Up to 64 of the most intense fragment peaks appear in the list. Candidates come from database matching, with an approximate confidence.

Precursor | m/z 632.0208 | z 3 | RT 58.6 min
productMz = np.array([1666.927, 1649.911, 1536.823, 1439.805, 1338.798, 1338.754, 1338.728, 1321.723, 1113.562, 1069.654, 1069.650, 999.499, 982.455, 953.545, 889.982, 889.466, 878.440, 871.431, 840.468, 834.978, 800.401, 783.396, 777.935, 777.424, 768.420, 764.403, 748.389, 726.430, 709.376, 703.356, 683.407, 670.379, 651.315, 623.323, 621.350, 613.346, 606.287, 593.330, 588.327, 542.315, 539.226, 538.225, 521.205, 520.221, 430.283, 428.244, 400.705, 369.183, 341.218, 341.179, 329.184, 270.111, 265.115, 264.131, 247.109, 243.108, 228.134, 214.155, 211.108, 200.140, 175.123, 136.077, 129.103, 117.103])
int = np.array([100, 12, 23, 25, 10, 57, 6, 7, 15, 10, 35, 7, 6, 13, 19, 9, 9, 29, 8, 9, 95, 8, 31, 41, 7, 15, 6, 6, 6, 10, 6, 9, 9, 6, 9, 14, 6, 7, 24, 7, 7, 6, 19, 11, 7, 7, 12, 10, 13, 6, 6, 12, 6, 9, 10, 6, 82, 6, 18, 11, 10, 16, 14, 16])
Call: VQLNTPGDVLNIAEVRR
Reliability: 0.90
Close rivals: none close
PTMs: none
Formula: C81H140N26O26
Theoretical neutral mass: 1893.0432 Da
Intensity explained: 48%
Bonds covered: 7 of 16
Observed mass: 1893.041 Da
Stretches of unproven order: V1-Q2, G7-D8, V9-E14, V15-R17
Explained peaks:
200.140: a2
211.108: b2-NH3
228.134: b2
270.111: internal PGD
329.184: internal LNT
341.218: b3
430.283: y3
613.346: y5-NH3
621.350: y11^2
726.430: y6-NH3
768.420: y14-H2O^2
777.424: y14^2
840.468: y7-NH3
953.545: y8-NH3
1069.650: y9
1321.723: y12-NH3
1338.754: y12
1439.805: y13
1536.823: y14-NH3
1649.911: y15-NH3
1666.927: y15

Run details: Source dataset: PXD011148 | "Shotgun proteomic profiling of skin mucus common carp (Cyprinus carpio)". The sample derives from Cyprinus carpio. The sample: material: skin mucus; treatment: Ichthyophthirius multifiliis exposure by cohabitation; time: 9 days post-exposure; group: exposed 9 days. Cleaved with trypsin. Source instrument: TripleTOF 5600.